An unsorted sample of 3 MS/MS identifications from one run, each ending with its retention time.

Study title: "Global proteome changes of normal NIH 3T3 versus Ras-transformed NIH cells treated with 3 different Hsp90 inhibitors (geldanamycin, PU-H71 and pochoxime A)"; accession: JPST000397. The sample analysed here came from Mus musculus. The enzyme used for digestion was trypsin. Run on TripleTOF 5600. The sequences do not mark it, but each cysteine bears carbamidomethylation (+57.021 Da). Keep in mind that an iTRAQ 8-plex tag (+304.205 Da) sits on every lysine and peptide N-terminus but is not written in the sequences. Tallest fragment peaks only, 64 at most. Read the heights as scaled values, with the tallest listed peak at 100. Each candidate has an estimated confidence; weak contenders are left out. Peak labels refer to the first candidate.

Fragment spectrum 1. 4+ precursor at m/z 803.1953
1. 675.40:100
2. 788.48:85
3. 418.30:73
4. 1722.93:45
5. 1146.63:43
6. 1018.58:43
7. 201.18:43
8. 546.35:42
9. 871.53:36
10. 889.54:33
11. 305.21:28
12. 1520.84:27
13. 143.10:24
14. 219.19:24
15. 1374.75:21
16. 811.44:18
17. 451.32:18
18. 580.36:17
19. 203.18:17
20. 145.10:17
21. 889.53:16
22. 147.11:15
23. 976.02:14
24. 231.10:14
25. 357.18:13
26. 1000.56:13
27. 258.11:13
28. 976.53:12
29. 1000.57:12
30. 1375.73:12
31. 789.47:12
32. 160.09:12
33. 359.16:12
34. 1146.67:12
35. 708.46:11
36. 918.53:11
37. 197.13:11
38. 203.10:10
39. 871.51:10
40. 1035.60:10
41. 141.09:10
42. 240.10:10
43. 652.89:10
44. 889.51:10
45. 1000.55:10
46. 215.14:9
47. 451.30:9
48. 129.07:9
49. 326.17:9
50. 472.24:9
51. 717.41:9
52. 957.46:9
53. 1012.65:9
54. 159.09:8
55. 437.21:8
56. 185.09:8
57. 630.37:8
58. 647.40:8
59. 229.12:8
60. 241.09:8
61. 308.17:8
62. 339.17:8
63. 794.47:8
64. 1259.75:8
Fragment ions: y1 +K 451.32, y2 +E 580.36, y3 +K 1012.65, y5++ +YE 652.89, y6++ +E 717.41, y7 +S 1520.84, y8++ +T 811.44, y9 +T 1722.93, y10++ +I 918.53, y11++ +D 976.02, b1 +I 418.30, b2 +Q 546.35, b3 +E 675.40, b4 +I 788.48, b5 +T 889.53, b6 +E 1018.58, b7 +Q 1146.63, b9 +LD 1374.75, b5-H2O 871.53, b6-H2O 1000.56, a3 647.40, internal-IT-H2O 197.13, internal-IT 215.14, internal-LD 229.12, internal-TE 231.10, internal-QLD 357.18, internal-TEQ 359.16, internal-QEIT 472.24, tag ion 305.21
Candidate sequences: {"IQEITEQLDITTSEYEKEK": "very strong, 99%"}
RT (min): 46.8

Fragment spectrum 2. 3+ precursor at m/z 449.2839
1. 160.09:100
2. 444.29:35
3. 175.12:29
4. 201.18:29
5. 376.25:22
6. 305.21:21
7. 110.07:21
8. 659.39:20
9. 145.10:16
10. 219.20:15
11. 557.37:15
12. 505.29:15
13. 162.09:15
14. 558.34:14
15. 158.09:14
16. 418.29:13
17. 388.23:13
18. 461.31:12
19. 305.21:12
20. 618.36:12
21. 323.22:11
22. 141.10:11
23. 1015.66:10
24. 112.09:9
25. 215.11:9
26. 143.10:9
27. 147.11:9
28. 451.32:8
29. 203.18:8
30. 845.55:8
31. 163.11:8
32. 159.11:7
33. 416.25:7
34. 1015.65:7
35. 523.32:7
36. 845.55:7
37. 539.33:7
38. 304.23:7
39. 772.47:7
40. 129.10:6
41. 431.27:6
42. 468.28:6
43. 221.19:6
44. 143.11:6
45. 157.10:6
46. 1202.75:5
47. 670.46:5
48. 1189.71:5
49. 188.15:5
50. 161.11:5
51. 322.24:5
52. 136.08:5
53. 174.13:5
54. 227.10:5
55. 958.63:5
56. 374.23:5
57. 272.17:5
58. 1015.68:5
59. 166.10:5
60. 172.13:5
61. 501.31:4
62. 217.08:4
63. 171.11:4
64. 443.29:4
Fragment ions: y1 +R 175.12, y4 +GVG 388.23, y5 +L 501.31, y6 +G 558.34, y7 +T 659.39, y8 +I 772.47, y9++ +L 443.29, b1 +R 461.31, b5 845.55, b6 +L 958.63, b7 +G 1015.66, y1-NH3 158.09, y2-NH3 215.11, b2-NH3 557.37, b3-NH3 670.46, imm(R-NH3) 112.09, tag ion 305.21
Candidate sequences: {"RLITGLGVGR": "strong, 90%"}
RT (min): 25.6

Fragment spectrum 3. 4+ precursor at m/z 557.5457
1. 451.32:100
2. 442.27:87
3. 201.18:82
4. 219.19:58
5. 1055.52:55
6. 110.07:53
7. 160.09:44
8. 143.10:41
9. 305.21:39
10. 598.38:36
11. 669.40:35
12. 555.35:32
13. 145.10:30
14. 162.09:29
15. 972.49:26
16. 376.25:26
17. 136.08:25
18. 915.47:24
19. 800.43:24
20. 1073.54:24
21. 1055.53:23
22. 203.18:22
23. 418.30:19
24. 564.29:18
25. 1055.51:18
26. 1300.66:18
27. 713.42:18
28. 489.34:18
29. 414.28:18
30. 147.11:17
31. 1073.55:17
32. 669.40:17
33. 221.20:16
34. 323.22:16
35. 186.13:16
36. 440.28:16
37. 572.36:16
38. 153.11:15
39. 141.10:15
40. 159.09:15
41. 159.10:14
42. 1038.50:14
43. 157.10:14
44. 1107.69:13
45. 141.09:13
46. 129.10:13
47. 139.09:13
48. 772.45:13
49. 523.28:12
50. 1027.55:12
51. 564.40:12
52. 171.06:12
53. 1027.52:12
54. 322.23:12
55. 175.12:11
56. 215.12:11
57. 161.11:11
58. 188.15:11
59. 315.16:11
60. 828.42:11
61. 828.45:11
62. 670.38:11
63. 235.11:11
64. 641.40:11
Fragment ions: y1 +K 451.32, y2 +F 598.38, y3 +D 713.42, y4 +D 828.45, b1 +H 442.27, b2 +I 555.35, b3 +N 669.40, b4 +M 800.43, b5 +D 915.47, b6 +G 972.49, b7 +T 1073.54, b9 +IN 1300.66, b7-H2O 1055.52, a1 414.28, a3 641.40, imm(H) 110.07, tag ion 305.21
Candidate sequences: {"HINMDGTINVDDFK": "very strong, 99%"}
RT (min): 34.7